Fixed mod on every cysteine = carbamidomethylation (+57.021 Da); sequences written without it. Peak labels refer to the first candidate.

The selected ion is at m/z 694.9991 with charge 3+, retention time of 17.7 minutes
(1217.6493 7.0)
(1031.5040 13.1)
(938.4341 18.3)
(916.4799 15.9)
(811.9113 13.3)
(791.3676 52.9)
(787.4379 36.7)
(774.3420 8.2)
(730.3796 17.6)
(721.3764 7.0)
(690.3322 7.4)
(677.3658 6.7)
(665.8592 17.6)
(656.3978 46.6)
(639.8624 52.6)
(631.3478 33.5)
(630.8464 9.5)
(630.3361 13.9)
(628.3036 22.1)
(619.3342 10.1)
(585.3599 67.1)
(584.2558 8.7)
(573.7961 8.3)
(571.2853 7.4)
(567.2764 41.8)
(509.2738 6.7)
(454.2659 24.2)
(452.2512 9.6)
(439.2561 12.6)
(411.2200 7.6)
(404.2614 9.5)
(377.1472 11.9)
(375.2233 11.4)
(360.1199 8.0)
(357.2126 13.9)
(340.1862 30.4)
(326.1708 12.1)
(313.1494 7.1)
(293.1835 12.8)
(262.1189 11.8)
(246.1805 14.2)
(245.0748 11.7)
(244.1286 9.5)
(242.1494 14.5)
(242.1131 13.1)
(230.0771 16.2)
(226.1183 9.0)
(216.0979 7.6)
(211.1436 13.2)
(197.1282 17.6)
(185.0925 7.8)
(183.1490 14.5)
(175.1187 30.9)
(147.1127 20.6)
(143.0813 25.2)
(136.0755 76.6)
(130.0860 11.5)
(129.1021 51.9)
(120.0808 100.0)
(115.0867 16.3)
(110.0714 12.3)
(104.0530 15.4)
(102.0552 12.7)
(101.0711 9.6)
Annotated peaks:
m/z 147.1127: y1
m/z 246.1805: y2
m/z 375.2233: y3
m/z 585.3599: y5
m/z 293.1835: y5++
m/z 656.3978: y6
m/z 787.4379: y7
m/z 916.4799: y8
m/z 1031.5040: y9
m/z 571.2853: b6
m/z 628.3036: b7
m/z 791.3676: b8
m/z 938.4341: b9
m/z 584.2558: b11++
m/z 129.1021: y1-H2O
m/z 130.0860: y1-NH3
m/z 357.2126: y3-H2O
m/z 242.1131: b5-NH3++
m/z 774.3420: b8-NH3
m/z 115.0867: AA-CO internal
m/z 143.0813: AA internal
m/z 183.1490: PI-CO internal
m/z 211.1436: PI internal
m/z 230.0771: ND internal
m/z 245.0748: DE internal
m/z 262.1189: FN internal
m/z 340.1862: PIE internal
m/z 377.1472: FND internal
m/z 411.2200: APIE internal
m/z 439.2561: PIEV internal
m/z 102.0552: imm. E
m/z 104.0530: imm. M
m/z 120.0808: imm. F
m/z 136.0755: imm. Y
Best candidate: KAANDAGYFNDEMAPIEVK
Confidence: confident
Modified residues: none; Chemical formula: C91H139N23O31S; Calculated mass: 2081.9728 Da; Precursor error: +1.3 ppm; Matched intensity: 65%; Backbone bonds with an ion: 12 of 18; From protein: 3-ketoacyl-CoA thiolase, mitochondrial (ACAA2, P42765); Protein positions: 191-209; Measured neutral mass: 2081.975 Da; Order not shown by the fragments: K1-A6, P15-I16

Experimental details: The material is from Homo sapiens. These are HCD spectra.